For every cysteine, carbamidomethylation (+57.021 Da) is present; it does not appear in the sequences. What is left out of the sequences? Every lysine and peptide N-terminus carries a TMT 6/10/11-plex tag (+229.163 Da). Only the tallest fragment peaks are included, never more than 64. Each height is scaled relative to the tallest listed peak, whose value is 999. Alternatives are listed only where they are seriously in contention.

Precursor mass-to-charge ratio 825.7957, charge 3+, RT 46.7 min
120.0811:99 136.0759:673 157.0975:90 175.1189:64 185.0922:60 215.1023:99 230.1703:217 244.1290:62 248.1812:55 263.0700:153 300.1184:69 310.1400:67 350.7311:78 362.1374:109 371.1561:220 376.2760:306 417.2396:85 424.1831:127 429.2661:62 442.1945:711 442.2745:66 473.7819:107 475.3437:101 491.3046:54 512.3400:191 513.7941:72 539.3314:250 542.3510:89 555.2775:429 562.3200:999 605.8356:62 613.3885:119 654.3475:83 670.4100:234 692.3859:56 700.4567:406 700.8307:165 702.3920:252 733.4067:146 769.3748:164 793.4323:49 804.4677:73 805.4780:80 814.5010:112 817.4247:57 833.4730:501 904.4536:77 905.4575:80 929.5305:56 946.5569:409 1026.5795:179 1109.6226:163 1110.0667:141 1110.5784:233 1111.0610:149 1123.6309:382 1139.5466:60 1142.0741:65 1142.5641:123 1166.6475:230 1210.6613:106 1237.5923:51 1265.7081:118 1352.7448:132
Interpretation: AQIAGYLYGVSPPDNPQVK
Match confidence: firm
Formula: C108[13C]8H181N25[15N]2O32; Precursor mass error: +3.1 ppm; Bonds covered: 16 of 18; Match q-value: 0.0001; Protein: Pre-mRNA-processing-splicing factor 8 (Prpf8, G3V6H2); Protein's organism: Rattus norvegicus; Order not fixed by the main ion series: A1-Q2, P16-Q17
Matched peaks: 376.2760 [y1]; 475.3437 [y2]; 700.4567 [y4]; 350.7311 [y4++]; 814.5010 [y5]; 929.5305 [y6]; 1026.5795 [y7]; 513.7941 [y7++]; 1123.6309 [y8]; 562.3200 [y8++]; 1210.6613 [y9]; 605.8356 [y9++]; 429.2661 [b2]; 542.3510 [b3]; 613.3885 [b4]; 670.4100 [b5]; 833.4730 [b6]; 946.5569 [b7]; 1109.6226 [b8]; 1166.6475 [b9]; 1265.7081 [b10]; 1352.7448 [b11]; 805.4780 [a6]; 157.0975 [int(GV)]; 185.0922 [int(SP)]; 244.1290 [int(GVS)]; 310.1400 [int(PPD)]; 424.1831 [int(PPDN)]; 136.0759 [immonium Y]; 230.1703 [tag ion]

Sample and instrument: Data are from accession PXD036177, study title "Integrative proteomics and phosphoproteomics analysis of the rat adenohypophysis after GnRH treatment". This one is from Rattus norvegicus. enzyme=trypsin. The fragmentation method was HCD, and the measurements were made on Q Exactive HF.